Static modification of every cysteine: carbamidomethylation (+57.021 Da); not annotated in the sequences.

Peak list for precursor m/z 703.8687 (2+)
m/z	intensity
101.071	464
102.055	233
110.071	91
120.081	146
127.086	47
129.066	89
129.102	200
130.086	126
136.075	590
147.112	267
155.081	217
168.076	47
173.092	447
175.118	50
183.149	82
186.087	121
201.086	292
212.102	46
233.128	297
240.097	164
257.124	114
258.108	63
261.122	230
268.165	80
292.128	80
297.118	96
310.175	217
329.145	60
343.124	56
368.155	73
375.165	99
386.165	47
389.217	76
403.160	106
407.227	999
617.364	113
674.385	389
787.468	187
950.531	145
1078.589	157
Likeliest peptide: AEQGAYLGPLPYK
Reliability: firm
Modified residues: none | Elemental formula: C66H99N15O19 | Cleavages seen: 10 of 12 | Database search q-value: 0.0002 | Residues the ladder does not order: A1-E2, P9-L10
Matched peaks:
Q immonium: 101.071
E immonium: 102.055
int. GP-CO: 127.086
int. GA: 129.066
y1-H2O: 129.102
y1-NH3: 130.086
Y immonium: 136.075
y1: 147.112
int. GP: 155.081
a2: 173.092
int. QG: 186.087
b2: 201.086
int. PY-CO: 233.128
int. EQ-H2O: 240.097
int. QGA: 257.124
int. EQ: 258.108
int. PY: 261.122
int. LGP: 268.165
int. GAY: 292.128
y2: 310.175
b3: 329.145
b4-H2O: 368.155
b4: 386.165
y3-H2O: 389.217
y3: 407.227
y5: 617.364
y6: 674.385
y7: 787.468
y8: 950.531
y10: 1078.589

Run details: Organism: Rattus norvegicus. Recorded for this sample: method: nanoLC-MS/MS, data-dependent acquisition, label-free. Protease for the digest: trypsin.